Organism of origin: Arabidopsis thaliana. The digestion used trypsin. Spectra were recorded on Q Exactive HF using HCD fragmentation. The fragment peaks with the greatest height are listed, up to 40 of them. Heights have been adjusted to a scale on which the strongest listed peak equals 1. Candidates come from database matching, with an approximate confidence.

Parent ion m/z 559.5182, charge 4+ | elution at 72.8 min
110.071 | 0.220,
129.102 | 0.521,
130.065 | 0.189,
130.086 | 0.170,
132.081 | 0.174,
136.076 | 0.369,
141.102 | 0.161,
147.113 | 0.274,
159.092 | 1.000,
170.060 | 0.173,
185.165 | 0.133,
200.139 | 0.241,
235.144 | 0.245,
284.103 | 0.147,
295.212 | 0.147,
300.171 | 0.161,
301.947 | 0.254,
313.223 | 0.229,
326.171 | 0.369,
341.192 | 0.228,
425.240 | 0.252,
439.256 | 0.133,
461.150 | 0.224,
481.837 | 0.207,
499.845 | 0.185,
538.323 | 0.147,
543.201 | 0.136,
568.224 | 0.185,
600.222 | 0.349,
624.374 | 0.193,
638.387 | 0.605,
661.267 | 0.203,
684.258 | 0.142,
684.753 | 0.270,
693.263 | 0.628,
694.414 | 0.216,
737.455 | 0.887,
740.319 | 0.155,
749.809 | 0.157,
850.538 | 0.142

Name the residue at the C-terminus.
Lysine, K.

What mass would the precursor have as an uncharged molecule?
Applying (m/z − 1.00728) × 4 yields 2234.044 Da.

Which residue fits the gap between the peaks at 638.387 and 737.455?
A residue mass of 99.068, that of valine (V), matches the observed gap of 99.068.

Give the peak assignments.
immonium H = 110.071; y1-H2O = 129.102; y1-NH3 = 130.086; y1 = 147.113; immonium W = 159.092; b2 = 200.139; b3-H2O = 295.212; IW internal = 300.171; b3 = 313.223; PLD internal = 326.171; y3 = 341.192; PLDV internal = 425.240; IPLD internal = 439.256; PLDVI internal = 538.323; y9++ = 543.201; y10-CH4SO++ = 568.224; y10++ = 600.222; b6 = 638.387; y11-CH4SO++ = 661.267; y11-H2O++ = 684.258; y11-NH3++ = 684.753; y11++ = 693.263; b7 = 737.455; y6 = 740.319; y12++ = 749.809; b8 = 850.538

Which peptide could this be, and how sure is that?
#1 AKIPLDVIWNDDDHM[Oxidation]DGHK (very high, 99%)

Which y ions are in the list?
y1, y3, y6, y9, y10, y11 and y12.

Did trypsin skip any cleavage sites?
missed=1; after K2.

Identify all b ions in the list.
b2, b3, b6, b7 and b8.